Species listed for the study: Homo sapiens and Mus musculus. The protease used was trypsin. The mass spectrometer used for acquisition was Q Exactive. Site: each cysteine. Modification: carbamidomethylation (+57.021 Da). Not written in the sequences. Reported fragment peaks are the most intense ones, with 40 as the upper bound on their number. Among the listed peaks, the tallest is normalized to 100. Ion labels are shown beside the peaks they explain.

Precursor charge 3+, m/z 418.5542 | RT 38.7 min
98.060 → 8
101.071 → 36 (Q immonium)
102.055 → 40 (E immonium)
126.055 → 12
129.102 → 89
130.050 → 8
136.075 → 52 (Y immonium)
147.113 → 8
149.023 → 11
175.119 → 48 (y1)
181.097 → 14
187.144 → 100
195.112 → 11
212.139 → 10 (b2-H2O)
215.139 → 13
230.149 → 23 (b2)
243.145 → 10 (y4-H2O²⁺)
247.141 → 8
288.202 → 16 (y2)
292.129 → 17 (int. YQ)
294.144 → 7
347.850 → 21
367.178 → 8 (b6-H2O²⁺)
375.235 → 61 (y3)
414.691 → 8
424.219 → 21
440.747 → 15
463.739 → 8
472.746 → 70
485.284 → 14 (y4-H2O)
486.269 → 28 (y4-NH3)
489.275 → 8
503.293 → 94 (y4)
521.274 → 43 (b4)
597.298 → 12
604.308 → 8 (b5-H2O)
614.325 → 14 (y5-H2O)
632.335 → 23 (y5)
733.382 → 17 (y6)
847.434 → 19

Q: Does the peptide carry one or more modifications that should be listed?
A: No, there is none to report.

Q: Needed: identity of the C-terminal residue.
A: R = arginine.

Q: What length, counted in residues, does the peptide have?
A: Peptide length = 10 residues.

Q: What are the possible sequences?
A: TKYQTEQSLR [99%]

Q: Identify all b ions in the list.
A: b2 and b4.

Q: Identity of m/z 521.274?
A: m/z 521.274 is labelled b4, which refers to the first 4 residues (TKYQ), charge 1+.

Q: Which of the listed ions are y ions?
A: y1, y2, y3, y4, y5 and y6.